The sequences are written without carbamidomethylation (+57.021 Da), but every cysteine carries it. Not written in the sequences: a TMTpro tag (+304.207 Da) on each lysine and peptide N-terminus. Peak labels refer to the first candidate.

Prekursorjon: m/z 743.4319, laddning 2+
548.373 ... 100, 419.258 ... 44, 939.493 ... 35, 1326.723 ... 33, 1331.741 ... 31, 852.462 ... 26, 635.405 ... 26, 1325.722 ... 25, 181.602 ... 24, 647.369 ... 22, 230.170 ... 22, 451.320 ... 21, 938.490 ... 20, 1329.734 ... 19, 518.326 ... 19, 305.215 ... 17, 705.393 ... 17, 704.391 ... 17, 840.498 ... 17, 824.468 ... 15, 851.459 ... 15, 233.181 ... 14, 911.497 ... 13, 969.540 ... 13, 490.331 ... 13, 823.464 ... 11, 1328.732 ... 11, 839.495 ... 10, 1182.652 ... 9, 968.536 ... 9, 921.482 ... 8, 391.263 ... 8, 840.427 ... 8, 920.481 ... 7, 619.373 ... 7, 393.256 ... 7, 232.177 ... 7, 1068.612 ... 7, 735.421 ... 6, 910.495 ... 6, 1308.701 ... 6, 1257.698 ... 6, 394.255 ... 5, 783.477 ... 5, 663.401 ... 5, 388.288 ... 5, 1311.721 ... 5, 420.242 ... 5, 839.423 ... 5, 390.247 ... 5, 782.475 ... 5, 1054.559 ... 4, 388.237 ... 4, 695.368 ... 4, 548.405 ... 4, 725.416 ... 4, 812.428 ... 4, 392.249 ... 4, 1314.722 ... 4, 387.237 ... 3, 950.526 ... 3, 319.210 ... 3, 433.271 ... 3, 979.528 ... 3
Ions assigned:
y1 +K	451.320
y2 +P	548.373
y3 +S	635.405
y4 +F	782.475
y5 +G	839.495
y6 +E	968.536
b1 +N	419.258
b2 +V	518.326
b3 +E	647.369
b4 +G	704.391
b5 +F	851.459
b6 +S	938.490
y6-H2O	950.526
b6-H2O	920.481
a1	391.263
a2	490.331
a3	619.373
a5	823.464
a6	910.495
whole tag	305.215
b6-H2O 13C	921.482
Top candidate: NVEGFSPK 99%
Modified residues: only the fixed ones
Molecular formula: C55[13C]14H110N12[15N]4O19
Precursor mass error: +0.6 ppm
Share of listed intensity explained: 46%
From protein: CCA tRNA nucleotidyltransferase 1, mitochondrial (Trnt1, Q8K1J6)
Residues: 284-291
Neutral mass: 1484.849 Da

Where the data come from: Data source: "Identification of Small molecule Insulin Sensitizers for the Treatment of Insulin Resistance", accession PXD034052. The sample was sourced from Mus musculus. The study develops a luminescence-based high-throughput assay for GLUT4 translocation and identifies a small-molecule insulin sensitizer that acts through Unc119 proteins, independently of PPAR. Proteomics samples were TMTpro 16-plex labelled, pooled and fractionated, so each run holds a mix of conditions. The sample: multiplex: pooled TMTpro-16plex channels of mixed experimental conditions. Digest: trypsin. Note that the data were acquired on Orbitrap Eclipse with HCD fragmentation.